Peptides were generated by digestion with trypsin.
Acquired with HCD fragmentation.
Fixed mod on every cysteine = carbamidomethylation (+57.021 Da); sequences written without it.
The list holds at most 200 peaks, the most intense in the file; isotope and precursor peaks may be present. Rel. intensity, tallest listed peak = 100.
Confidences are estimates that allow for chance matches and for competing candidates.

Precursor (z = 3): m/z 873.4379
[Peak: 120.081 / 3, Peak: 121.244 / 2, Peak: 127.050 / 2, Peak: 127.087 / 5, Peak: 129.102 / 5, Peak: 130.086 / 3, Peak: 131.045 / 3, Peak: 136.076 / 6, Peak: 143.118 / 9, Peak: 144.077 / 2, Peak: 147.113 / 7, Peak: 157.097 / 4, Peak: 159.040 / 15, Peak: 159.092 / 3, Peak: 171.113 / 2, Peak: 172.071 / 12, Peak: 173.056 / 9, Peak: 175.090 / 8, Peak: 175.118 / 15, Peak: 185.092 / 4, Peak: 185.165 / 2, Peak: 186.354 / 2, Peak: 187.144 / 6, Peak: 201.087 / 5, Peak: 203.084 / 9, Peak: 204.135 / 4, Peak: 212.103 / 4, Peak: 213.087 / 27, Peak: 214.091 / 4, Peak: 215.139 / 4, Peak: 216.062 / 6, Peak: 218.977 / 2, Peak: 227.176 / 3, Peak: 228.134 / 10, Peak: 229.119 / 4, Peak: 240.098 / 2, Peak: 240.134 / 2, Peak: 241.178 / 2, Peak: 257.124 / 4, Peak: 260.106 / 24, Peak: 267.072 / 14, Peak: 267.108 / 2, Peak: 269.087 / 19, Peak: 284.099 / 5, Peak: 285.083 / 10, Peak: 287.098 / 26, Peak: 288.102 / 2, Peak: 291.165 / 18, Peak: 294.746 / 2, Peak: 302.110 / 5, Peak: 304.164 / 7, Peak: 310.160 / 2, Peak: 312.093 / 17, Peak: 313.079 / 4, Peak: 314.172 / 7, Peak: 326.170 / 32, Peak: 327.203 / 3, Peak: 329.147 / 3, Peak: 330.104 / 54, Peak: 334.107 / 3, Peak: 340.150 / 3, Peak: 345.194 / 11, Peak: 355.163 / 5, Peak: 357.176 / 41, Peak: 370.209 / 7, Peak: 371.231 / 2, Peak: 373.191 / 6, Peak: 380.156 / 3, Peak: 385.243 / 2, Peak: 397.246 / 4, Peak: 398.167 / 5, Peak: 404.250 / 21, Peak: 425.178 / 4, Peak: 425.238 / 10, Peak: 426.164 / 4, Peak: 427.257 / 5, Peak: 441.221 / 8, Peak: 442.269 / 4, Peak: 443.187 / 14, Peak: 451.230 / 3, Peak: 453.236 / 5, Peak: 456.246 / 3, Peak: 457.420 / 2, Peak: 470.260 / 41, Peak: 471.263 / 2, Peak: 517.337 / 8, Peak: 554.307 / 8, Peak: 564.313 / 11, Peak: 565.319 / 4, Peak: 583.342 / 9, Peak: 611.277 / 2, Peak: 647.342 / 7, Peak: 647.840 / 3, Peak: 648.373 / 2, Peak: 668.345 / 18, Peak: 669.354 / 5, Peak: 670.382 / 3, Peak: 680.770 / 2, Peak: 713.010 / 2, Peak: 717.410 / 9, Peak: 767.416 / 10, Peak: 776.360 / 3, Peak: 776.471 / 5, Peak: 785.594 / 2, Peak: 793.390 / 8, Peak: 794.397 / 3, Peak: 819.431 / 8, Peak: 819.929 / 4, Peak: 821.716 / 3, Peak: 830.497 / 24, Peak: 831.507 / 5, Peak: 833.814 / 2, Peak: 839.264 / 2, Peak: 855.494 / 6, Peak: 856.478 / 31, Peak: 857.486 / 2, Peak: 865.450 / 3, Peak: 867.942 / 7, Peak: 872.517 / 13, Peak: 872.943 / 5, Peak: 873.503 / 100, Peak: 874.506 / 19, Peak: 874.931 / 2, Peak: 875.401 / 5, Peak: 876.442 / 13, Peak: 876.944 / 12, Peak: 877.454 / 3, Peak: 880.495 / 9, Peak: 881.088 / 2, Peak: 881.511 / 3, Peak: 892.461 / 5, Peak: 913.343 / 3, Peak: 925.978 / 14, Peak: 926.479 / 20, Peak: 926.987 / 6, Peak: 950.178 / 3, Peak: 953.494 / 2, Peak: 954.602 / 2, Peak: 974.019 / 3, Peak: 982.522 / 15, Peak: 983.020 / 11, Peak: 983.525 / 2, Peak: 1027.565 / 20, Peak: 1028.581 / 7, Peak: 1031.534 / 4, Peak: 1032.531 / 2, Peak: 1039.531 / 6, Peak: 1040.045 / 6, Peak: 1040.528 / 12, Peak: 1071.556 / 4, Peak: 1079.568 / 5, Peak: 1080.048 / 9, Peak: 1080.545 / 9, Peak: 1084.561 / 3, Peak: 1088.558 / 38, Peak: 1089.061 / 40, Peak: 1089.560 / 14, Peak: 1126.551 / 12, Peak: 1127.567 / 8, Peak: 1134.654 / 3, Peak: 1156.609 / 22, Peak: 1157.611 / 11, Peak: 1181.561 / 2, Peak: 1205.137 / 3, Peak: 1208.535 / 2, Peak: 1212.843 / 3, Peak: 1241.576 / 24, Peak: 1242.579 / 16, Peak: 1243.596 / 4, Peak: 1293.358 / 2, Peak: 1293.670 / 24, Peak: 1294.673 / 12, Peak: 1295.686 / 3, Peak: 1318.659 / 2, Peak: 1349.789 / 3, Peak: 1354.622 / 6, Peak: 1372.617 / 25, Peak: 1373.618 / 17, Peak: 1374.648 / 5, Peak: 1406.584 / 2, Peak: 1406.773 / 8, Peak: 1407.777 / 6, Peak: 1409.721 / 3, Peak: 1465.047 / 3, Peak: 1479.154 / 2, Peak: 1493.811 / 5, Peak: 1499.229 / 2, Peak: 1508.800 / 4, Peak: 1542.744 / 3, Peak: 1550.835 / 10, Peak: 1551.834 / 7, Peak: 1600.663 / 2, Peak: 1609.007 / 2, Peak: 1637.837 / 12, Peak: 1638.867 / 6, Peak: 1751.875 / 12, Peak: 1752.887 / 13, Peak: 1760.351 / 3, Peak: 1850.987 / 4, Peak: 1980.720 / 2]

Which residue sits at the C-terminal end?
Arginine, i.e. R.

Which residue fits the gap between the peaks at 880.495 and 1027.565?
That is a gap of 147.070, so it matches phenylalanine (F) (residue mass 147.068).

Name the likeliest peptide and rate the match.
(carb)-DGNLPDIVNSGSLHEFLVNLHER
Certainty: 99%

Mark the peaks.
y1+ at 175.12; y2+ at 304.16; y3+ at 441.22; y4+ at 554.31; y5+ at 668.35; y6+ at 767.42; y7+ at 880.50; y8+ at 1027.57; y9+ at 1156.61; y10+ at 1293.67; y10++ at 647.34; y11+ at 1406.77; y14+ at 1637.84; y14++ at 819.43; y15+ at 1751.88; y15++ at 876.44; y16++ at 925.98; y17++ at 982.52; y19++ at 1088.56; b1+ at 159.04; b2+ at 216.06; b3+ at 330.10; b4+ at 443.19; y15-NH3++ at 867.94; y17-NH3++ at 974.02; y18-NH3++ at 1031.53; y19-H2O++ at 1079.57; y19-NH3++ at 1080.05; b3-H2O+ at 312.09; b3-NH3+ at 313.08; b4-H2O+ at 425.18; b4-NH3+ at 426.16; a1+ at 131.05; a3+ at 302.11; GN-CO internal at 144.08; GN internal at 172.07; PD-CO internal at 185.09; PD internal at 213.09; NL internal at 228.13; DI internal at 229.12; HE internal at 267.11; LPD internal at 326.17; IVN internal at 327.20; PDIV internal at 425.24; Imm-F at 120.08; PD internal M+1 at 214.09; y10++ M+1 at 647.84; y5+ M+1 at 669.35; y14++ M+1 at 819.93; y15++ M+1 at 876.94; y15++ M+2 at 877.45; y16++ M+1 at 926.48; y16++ M+2 at 926.99; y17++ M+1 at 983.02; y17++ M+2 at 983.53; y19-NH3++ M+1 at 1080.55; y19++ M+1 at 1089.06; y19++ M+2 at 1089.56; y9+ M+1 at 1157.61; y10+ M+1 at 1294.67; y10+ M+2 at 1295.69; y11+ M+1 at 1407.78; y15+ M+1 at 1752.89

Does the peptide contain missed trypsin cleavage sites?
Missed sites: 0.

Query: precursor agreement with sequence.
Using the theoretical m/z of 873.4368, one obtains an error of +1.3 ppm.

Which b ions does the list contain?
b1, b2, b3 and b4.

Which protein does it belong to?
Cytochrome P450 20A1 (CYP20A1, Q6UW02), residues 42 to 64.